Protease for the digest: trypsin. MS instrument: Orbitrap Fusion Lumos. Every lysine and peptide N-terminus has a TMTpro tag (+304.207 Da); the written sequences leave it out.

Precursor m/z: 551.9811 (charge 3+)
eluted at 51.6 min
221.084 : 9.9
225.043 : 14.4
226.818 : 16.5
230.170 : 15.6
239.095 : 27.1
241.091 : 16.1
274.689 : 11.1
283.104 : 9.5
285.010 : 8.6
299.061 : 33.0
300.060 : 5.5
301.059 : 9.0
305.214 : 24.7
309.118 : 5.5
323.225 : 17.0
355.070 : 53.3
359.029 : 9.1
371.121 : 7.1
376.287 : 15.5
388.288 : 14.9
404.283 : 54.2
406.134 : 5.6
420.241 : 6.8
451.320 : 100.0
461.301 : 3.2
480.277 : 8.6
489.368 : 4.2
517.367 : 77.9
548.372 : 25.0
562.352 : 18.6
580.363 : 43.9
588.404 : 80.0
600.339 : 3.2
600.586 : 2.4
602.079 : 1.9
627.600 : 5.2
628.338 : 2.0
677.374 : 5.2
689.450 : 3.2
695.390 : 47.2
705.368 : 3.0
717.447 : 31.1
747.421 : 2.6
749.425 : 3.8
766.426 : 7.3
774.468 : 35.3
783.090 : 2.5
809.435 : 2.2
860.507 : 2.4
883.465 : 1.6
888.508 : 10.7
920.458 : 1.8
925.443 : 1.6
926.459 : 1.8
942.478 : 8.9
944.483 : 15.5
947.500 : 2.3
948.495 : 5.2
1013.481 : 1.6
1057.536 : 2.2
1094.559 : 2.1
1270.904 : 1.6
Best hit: VLAEGNADEK
How sure: 0.99
Theoretical neutral mass: 1652.9230 Da
Error: -1.0 ppm
Intensity explained: 58%
Precursor neutral mass: 1652.921 Da
Residues whose order the peaks leave open: none
What each peak is: 451.320 y1, 588.404 b3, 517.367 b2, 404.283 b1, 695.390 y3, 580.363 y2, 774.468 b5, 717.447 b4, 305.214 tag ion, 562.352 y2-H2O, 376.287 a1, 888.508 b6, 766.426 y4, 677.374 y3-H2O, 489.368 a2, 689.450 a4, 920.458 y6-NH3